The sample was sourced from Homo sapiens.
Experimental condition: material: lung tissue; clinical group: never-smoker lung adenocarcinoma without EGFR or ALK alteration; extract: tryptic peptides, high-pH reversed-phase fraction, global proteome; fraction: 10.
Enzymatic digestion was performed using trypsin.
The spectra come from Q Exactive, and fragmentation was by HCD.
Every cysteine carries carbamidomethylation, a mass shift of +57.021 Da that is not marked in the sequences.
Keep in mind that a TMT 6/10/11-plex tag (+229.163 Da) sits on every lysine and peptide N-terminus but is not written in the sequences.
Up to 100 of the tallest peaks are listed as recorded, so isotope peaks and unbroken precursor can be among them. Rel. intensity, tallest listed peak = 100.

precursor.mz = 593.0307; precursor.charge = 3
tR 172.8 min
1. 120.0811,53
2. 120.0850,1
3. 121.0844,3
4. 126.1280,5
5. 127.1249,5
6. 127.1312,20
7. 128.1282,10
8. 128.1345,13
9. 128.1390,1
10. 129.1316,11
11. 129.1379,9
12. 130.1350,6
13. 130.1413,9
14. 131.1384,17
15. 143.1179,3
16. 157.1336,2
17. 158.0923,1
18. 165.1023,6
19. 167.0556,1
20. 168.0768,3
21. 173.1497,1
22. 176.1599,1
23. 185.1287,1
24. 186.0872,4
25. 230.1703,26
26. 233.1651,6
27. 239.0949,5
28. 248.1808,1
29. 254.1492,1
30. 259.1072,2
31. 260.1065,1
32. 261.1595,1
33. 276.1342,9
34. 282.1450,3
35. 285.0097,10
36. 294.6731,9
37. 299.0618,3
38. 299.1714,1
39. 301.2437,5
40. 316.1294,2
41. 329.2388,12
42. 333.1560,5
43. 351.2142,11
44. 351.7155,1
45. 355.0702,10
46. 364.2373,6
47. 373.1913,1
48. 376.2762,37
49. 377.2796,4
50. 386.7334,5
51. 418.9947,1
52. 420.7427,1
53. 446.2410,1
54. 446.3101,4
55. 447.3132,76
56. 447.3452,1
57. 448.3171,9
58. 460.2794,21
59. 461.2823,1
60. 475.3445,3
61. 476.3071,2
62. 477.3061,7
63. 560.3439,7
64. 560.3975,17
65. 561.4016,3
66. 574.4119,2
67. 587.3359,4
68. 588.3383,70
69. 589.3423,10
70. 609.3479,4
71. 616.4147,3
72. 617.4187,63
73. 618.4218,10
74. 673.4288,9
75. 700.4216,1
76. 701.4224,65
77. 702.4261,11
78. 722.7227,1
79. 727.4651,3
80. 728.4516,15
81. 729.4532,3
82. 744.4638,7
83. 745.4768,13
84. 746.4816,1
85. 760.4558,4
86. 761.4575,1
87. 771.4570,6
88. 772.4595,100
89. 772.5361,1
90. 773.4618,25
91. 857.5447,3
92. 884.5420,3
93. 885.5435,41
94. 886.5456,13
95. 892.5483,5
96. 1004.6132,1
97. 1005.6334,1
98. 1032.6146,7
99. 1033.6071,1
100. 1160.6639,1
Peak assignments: 376.2762 y1, 447.3132 y2, 560.3975 y3, 617.4187 y4, 745.4768 y5, 892.5483 y6, 1005.6334 y7, 329.2388 b1, 460.2794 b2, 588.3383 b3, 701.4224 b4, 772.4595 b5, 885.5435 b6, 1032.6146 b7, 1160.6639 b8, 728.4516 y5-NH3, 301.2437 a1, 560.3439 a3, 673.4288 a4, 744.4638 a5, 857.5447 a6, 1004.6132 a7, 157.1336 int. LA-CO, 158.0923 int. QG-CO, 185.1287 int. LA, 186.0872 int. QG, 233.1651 int. LF-CO, 260.1065 int. MQ, 261.1595 int. LF, 276.1342 int. FQ, 299.1714 int. QGI, 333.1560 int. FQG, 373.1913 int. MQL, 446.2410 int. LFQG, 120.0811 immonium F, 230.1703 cleaved tag, 126.1280 reporter, 127.1249 reporter, 127.1312 reporter, 128.1282 reporter, 128.1345 reporter, 128.1390 reporter, 129.1316 reporter, 129.1379 reporter, 130.1350 reporter, 130.1413 reporter, 131.1384 reporter, 121.0844 immonium F isotope, 377.2796 y1 isotope, 448.3171 y2 isotope, 461.2823 b2 isotope, 561.4016 y3 isotope, 589.3423 b3 isotope, 618.4218 y4 isotope, 702.4261 b4 isotope, 729.4532 y5-NH3 isotope, 746.4816 y5 isotope, 773.4618 b5 isotope, 886.5456 b6 isotope
Matches:
1. VMQLALFQGIAK, very strong
Modified residues: only the fixed ones | Formula: C77[13C]8H143N17[15N]2O19S | Intensity explained: 86% | Protein: Peptidylprolyl isomerase domain and WD repeat-containing protein 1 (PPWD1, Q96BP3) | Organism: Homo sapiens | Neutral mass: 1776.070 Da | Residues the ladder does not order: none